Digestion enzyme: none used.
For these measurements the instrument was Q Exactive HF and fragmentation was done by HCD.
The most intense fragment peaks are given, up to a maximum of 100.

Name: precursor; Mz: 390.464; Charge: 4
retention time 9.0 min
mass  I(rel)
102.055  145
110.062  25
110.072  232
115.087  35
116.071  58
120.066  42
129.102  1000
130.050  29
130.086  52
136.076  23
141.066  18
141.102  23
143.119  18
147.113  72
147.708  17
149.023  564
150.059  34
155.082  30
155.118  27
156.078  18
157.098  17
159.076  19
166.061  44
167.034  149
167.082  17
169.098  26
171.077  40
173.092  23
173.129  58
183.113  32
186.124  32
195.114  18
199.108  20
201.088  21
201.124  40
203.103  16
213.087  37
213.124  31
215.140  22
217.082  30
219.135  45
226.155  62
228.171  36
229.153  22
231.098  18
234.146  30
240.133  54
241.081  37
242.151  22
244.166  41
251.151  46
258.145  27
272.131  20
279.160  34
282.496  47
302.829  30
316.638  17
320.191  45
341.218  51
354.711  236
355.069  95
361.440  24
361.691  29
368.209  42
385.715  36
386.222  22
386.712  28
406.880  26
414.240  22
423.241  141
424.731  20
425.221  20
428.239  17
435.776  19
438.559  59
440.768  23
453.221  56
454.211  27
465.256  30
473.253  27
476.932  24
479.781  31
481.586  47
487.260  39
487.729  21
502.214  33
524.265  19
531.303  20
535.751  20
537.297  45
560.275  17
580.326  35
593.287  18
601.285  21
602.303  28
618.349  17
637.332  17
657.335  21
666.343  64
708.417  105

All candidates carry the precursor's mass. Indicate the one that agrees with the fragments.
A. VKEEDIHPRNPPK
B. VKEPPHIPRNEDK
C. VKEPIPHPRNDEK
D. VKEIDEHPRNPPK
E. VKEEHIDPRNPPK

(A)
Ion matches (b and y): 15 for A, 4 for B, 4 for C, 11 for D and 10 for E.

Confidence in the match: 99%
Assigned peaks: 147.113 [y1]; 244.166 [y2]; 341.218 [y3]; 708.417 [y6]; 354.711 [y6 2+]; 423.241 [y7 2+]; 282.496 [y7 3+]; 479.781 [y8 2+]; 320.191 [y8 3+]; 537.297 [y9 2+]; 666.343 [y11 2+]; 487.260 [y12 3+]; 228.171 [b2]; 601.285 [b5]; 406.880 [b10 3+]; 129.102 [y1-H2O]; 130.086 [y1-NH3]; 226.155 [y2-H2O]; 657.335 [y11-H2O 2+]; 465.256 [int PRNP]; 502.214 [int KEED]; 102.055 [E immonium]; 110.072 [H immonium]